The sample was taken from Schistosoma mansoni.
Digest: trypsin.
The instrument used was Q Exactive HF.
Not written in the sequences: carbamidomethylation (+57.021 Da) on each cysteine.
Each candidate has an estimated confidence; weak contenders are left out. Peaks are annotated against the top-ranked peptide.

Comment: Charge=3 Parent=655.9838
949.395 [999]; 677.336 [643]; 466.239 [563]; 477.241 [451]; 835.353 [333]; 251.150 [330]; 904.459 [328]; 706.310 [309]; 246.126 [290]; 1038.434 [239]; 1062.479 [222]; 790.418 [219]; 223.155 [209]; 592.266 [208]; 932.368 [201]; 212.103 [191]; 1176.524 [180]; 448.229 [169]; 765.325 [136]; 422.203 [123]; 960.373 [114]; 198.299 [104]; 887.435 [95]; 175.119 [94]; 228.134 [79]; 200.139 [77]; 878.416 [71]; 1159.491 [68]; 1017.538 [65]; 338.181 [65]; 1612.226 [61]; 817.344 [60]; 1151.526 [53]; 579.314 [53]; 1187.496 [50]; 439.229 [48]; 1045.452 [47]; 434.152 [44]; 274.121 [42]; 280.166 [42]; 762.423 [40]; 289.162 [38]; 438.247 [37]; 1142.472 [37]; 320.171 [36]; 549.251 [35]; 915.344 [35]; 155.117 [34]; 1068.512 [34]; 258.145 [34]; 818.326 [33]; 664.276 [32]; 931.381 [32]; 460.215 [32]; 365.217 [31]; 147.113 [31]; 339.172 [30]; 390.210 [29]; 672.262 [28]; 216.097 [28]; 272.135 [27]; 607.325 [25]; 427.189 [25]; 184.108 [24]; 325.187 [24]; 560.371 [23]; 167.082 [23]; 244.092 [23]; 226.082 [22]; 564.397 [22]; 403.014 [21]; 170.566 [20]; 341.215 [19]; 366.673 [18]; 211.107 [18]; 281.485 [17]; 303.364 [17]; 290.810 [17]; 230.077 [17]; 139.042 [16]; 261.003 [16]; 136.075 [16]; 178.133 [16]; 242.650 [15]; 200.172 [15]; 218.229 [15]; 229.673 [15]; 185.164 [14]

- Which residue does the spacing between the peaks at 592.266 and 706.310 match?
  Spacing 114.044 -> asparagine (N), residue mass 114.043.

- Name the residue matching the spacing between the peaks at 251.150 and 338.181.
  Peak-to-peak difference 87.031; matches serine (S), residue mass 87.032.

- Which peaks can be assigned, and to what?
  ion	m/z
y1 +R	175.119
y2 +N	289.162
y3 +T	390.210
y4 +S	477.241
y5 +D	592.266
y6 +N	706.310
y7 +E	835.353
y8 +N	949.395
y9 +I	1062.479
y10 +N	1176.524
b2 +HL	251.150
b3 +S	338.181
b4 +Q	466.239
b6 +PN	677.336
b6++	339.172
b7 +L	790.418
b8 +N	904.459
b9 +I	1017.538
y2-NH3	272.135
y4-NH3	460.215
y7-H2O	817.344
y7-NH3	818.326
y8-H2O	931.381
y8-NH3	932.368
y9-NH3	1045.452
y10-NH3	1159.491
b3-H2O	320.171
b4-H2O	448.229
b8-NH3	887.435
a2	223.155
a4	438.247
a7	762.423
internal-PN-CO	184.108
internal-NL-CO	200.139
internal-PN	212.103
internal-SQ	216.097
internal-NE-H2O	226.082
internal-NL	228.134
internal-ND	230.077
internal-NE	244.092
internal-PNL	325.187
internal-LNI	341.215
internal-PNLN	439.229

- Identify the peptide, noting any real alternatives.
  #1 HLSQPNLNINENDSTNR [99%]
Probable second peptide in the scan: CLCLTDDSAEK/2 at m/z 656.28, with y1 147.113, b2 274.121, b3 434.152, y5 549.251, y6 664.276, y7 765.325, y9 1038.434, y10 1151.526